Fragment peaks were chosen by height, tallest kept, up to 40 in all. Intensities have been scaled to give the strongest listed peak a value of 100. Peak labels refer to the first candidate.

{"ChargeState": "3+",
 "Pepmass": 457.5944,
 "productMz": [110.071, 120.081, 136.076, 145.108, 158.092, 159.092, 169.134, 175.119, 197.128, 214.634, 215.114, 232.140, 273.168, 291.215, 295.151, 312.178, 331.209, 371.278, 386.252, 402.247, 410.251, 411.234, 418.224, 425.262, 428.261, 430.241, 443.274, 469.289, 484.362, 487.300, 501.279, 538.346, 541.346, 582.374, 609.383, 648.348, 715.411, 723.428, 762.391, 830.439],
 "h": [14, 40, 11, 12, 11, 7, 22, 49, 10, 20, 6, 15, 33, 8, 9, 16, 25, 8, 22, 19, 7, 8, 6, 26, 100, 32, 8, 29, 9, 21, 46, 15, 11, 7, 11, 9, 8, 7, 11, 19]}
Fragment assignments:
* 175.119 = y1
* 312.178 = y2
* 425.262 = y3
* 538.346 = y4
* 609.383 = y5
* 723.428 = y6
* 430.241 = b3
* 501.279 = b4
* 648.348 = b5
* 762.391 = b6
* 158.092 = y1-NH3
* 295.151 = y2-NH3
* 232.140 = a1
* 402.247 = a3
* 110.071 = imm(H)
* 120.081 = imm(F)
* 145.108 = intact tag
Call: [+144.1021]-DGLAFNALIHR
Conf.: confident, 99%
Calculated mass: 1369.7588 Da; Precursor mass error: +1.9 ppm; Matched intensity: 46%; Residues the ladder does not order: D1-L3

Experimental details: Species of origin: Mus musculus. Recorded for this sample: material: sperm; itraq mix: Cmtm4 knockout and wild type. The proteins underwent trypsin digestion. Instrument = Q Exactive.